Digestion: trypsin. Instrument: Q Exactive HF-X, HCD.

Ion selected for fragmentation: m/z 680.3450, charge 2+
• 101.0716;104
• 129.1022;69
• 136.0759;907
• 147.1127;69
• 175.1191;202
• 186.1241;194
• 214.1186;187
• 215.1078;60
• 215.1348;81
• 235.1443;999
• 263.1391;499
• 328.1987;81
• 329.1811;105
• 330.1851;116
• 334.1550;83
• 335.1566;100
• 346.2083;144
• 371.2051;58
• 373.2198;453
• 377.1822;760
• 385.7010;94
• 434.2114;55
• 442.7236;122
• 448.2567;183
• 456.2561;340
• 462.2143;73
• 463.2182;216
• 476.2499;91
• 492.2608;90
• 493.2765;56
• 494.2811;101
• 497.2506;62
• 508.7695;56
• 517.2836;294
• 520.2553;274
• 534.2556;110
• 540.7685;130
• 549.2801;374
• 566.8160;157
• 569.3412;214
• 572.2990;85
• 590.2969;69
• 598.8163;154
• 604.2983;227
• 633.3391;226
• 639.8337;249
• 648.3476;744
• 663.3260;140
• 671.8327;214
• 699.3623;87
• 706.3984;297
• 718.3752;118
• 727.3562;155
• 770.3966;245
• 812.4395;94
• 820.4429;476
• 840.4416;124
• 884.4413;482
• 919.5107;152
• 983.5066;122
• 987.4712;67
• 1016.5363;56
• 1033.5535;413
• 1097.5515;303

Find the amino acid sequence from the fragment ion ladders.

The precursor at m/z 680.3450, charge 2+, has a neutral mass of 1358.675 Da.

y series, C-terminal residue first, counted from water plus a proton (19.018):
y1 175.1191: +156.1013 = R
y3 373.2198: +198.1007 = a gap (could be P + T, in either order)
y4 520.2553: +147.0355 = M(+15.99)
y5 633.3391: +113.0838 = L/I
y6 770.3966: +137.0575 = H
y7 884.4413: +114.0447 = N
y8 983.5066: +99.0653 = V
y9 1097.5515: +114.0449 = N
Last y -> MH+ (whole peptide): 262.13 = a gap (could be V + Y, in either order)

The b series is read from the N-terminus and starts from a proton (1.007):
b2 263.1391: +262.1318 = a gap (could be V + Y, in either order)
b3 377.1822: +114.0431 = N
b4 476.2499: +99.0677 = V
b5 590.2969: +114.0470 = N
b6 727.3562: +137.0593 = H
b7 840.4416: +113.0854 = L/I
b8 987.4712: +147.0296 = M(+15.99)
Last b ion to MH+ minus water: 354.20 = unidentified residues

These singly charged ions give only part of the sequence: (262.1318 Da)NVNHLM[Oxidation](198.1007 Da)R. Leu and Ile weigh the same, so both are written L.

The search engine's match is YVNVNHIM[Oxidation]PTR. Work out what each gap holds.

262.1318 = YV (calculated 262.132)
198.1007 = PT (calculated 198.100)
The whole peptide comes to 1358.677 Da, against 1358.675 measured.

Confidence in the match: confident, 99%
Peak annotations: 235.1443 a2, 136.0759 imm(Y), 377.1822 b3, 648.3476 parent-CH4SO++, 263.1391 b2, 884.4413 y7, 820.4429 y7-CH4SO, 373.2198 y3, 1033.5535 y9-CH4SO, 549.2801 y9++, 456.2561 y4-CH4SO, 1097.5515 y9, 706.3984 y6-CH4SO, 517.2836 y9-CH4SO++, 520.2553 y4, 770.3966 y6, 633.3391 y5, 569.3412 y5-CH4SO, 671.8327 parent-NH3++, 175.1191 y1, 186.1241 internal VN-CO, 214.1186 internal VN, 448.2567 a4, 566.8160 y10-CH4SO++, 727.3562 b6, 598.8163 y10++, 919.5107 y8-CH4SO, 540.7685 y9-NH3++, 840.4416 b7, 442.7236 y7++, 983.5066 y8, 534.2556 b9-NH3++, 812.4395 a7, 385.7010 y6++, 476.2499 b4, 492.2608 y8++, 699.3623 a6, 590.2969 b5, 987.4712 b8, 434.2114 y7-NH3++